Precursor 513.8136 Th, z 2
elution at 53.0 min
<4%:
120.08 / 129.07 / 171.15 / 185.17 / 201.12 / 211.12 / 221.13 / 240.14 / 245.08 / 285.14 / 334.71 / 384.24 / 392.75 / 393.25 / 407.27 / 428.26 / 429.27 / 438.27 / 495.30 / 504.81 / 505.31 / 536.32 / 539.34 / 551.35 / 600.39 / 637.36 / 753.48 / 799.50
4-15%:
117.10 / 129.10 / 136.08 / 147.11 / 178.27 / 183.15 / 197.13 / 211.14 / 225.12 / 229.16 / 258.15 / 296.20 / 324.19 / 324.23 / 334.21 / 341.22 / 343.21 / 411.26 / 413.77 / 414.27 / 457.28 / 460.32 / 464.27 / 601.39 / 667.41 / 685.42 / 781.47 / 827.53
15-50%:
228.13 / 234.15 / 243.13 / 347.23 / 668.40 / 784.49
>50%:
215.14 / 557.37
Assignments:
mz,ion
147.11,y1 +K
234.15,y2 +S
347.23,y3 +I
460.32,y4 +I
557.37,y5 +P
685.42,y6 +Q
784.49,y7 +V
392.75,y7(2+)
243.13,b2 +EI
129.10,y1-18
667.41,y6-18
668.40,y6-17
334.21,y6-18(2+)
384.24,y7-17(2+)
225.12,b2-18
324.19,b3-18
215.14,a2
504.81,precursor-18(2+)
183.15,int. PI-28
201.12,int. IS
211.14,int. PI
228.13,int. VQ
324.23,int. PII
341.22,int. IVQ
411.26,int. PIIS
438.27,int. IVQP
393.25,y7(2+) M+1
Proposed peptide: EIVQPIISK (confidence 99%)
Modified residues: none
Precursor mass error: +0.5 ppm
Share of listed intensity explained: 73%
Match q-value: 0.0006
Protein: Endoplasmic reticulum chaperone BiP (HSPA5, P11021)
Protein positions: 625-633

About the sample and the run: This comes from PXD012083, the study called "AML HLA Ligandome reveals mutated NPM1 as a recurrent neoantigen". The sample comes from Homo sapiens. The sample: clinical group: acute myeloid leukemia; extract: HLA-bound peptides (immunoprecipitation). The peptides went into the measurement without being digested by a protease. Fragmentation used: HCD.